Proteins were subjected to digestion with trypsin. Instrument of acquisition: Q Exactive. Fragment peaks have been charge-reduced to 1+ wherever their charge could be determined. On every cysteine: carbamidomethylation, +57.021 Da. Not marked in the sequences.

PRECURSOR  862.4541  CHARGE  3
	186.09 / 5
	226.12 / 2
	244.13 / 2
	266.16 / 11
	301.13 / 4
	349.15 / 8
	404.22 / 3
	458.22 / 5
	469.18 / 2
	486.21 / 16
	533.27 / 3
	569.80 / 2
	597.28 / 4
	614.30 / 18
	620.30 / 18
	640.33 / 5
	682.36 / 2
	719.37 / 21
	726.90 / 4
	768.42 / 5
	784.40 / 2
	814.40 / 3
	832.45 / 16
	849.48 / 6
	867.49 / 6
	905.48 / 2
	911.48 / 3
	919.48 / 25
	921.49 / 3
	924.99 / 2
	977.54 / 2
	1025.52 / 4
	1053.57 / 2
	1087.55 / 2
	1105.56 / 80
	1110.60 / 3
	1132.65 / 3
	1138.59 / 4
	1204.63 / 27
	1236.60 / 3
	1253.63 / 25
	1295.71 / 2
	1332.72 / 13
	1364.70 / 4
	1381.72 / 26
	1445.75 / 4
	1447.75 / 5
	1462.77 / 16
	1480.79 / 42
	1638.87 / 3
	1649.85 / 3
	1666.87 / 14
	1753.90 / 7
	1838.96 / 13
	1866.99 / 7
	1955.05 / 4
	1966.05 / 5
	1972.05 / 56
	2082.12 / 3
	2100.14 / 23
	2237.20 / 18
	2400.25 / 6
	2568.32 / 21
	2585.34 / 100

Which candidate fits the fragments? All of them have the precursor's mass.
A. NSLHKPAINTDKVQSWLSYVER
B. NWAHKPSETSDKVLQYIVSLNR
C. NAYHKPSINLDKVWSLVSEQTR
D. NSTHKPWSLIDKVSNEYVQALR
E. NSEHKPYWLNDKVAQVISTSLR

Chosen: C (NAYHKPSINLDKVWSLVSEQTR). Count of matched b and y ions: 1 for A, 1 for B, 29 for C, 1 for D and 0 for E.

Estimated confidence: 0.99
Ion assignments: b2 (186.09) | int. DK (244.13) | int. HK (266.16) | int. YH (301.13) | b3 (349.15) | y3 (404.22) | a4 (458.22) | b4-NH3 (469.18) | b4 (486.21) | y4 (533.27) | b10 2+ (569.80) | b5-NH3 (597.28) | b5 (614.30) | y5 (620.30) | int. PSINLD (640.33) | b12-H2O 2+ (682.36) | y6 (719.37) | y7 (832.45) | b8 (911.48) | y8 (919.48) | b16-H2O 2+ (924.99) | b9 (1025.52) | y9-H2O (1087.55) | y9 (1105.56) | y19-NH3 2+ (1110.60) | b10 (1138.59) | y10 (1204.63) | b11-NH3 (1236.60) | b11 (1253.63) | y11 (1332.72) | b12-NH3 (1364.70) | b12 (1381.72) | y12 (1447.75) | b13-H2O (1462.77) | b13 (1480.79) | a14 (1638.87) | b14-NH3 (1649.85) | b14 (1666.87) | b15 (1753.90) | b16 (1866.99) | b17 (1966.05) | y17 (1972.05) | y18-H2O (2082.12) | y18 (2100.14) | y19 (2237.20) | y20 (2400.25) | precursor (2585.34)